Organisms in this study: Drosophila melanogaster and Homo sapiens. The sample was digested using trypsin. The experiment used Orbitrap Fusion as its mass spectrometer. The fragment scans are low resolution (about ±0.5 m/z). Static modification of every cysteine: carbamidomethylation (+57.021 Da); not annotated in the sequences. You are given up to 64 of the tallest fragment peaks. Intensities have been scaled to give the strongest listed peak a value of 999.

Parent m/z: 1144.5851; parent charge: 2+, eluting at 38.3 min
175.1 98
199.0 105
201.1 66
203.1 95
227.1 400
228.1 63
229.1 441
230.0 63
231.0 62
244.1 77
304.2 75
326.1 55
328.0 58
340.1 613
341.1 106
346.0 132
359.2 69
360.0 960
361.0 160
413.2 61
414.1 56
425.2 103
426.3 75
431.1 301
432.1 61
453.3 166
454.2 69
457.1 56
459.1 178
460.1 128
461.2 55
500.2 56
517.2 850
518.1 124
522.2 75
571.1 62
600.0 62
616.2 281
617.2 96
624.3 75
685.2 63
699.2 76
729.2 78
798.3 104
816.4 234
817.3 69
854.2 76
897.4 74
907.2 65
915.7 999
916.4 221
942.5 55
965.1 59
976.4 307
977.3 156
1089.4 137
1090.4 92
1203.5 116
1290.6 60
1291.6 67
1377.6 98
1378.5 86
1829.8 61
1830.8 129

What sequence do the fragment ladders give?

Precursor record: m/z 1144.5851 | charge 2+ | neutral mass 2287.156 Da.

y-ion ladder, read starting at the C-terminus, from H2O plus a proton (19.018):
y1 175.1: +156.1 = R
y2 304.2: +129.1 = E
y? 460.1: +155.9 = possibly R, or G + V (order not shown)
y? 517.2: +57.1 = G
y? 616.2: +99.0 = V
y? 729.2: +113.0 = L/I
y? 816.4: +87.2 = S
y? 976.4: +160.0 = C(+57.02)
y? 1089.4: +113.0 = L/I
y? 1203.5: +114.1 = N
y? 1290.6: +87.1 = S
y? 1377.6: +87.0 = S
y? 1829.8: +452.2 = a gap that this step does not resolve
Last y ion to whole peptide (MH+): 458.4 = a gap that this step does not resolve

Beginning at a proton (1.007), read the b ions from the N-terminus:
b2 229.1: +228.1 = possibly D + L/I, or E + V, or M + P, or N + N (order not shown)
b3 360.0: +130.9 = M
b4 459.1: +99.1 = V
b6 685.2: +226.1 = possibly E + P, or L/I + L/I (order not shown)
b7 798.3: +113.1 = L/I

Across the two ladders, b 798.3 to the complement of y 1377.6: 113.3 = L/I

That gives [gap 228.1]MV[gap 226.1]LLSSNLCSLVG[gap 155.9]ER; these steps do not settle the rest. Read L as L or I.

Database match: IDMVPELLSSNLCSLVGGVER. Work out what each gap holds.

- ID: calculated 228.111, observed 228.1
- PE: calculated 226.095, observed 226.1
- GV: calculated 156.090, observed 155.9
The peptide's calculated mass is 2287.155 Da.

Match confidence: 99%
Labelled peaks: 175.1 y1, 304.2 y2, 460.1 y4, 517.2 y5, 616.2 y6, 729.2 y7, 816.4 y8, 976.4 y9, 1089.4 y10, 1203.5 y11, 1290.6 y12, 1377.6 y13, 1829.8 y17, 915.7 y17^2+, 965.1 y18^2+, 229.1 b2, 360.0 b3, 459.1 b4, 685.2 b6, 798.3 b7, 500.2 y5-NH3, 201.1 a2, 431.1 a4, 361.0 b3 isotope, 518.1 y5 isotope, 617.2 y6 isotope, 817.3 y8 isotope, 977.3 y9 isotope, 1090.4 y10 isotope, 1378.5 y13 isotope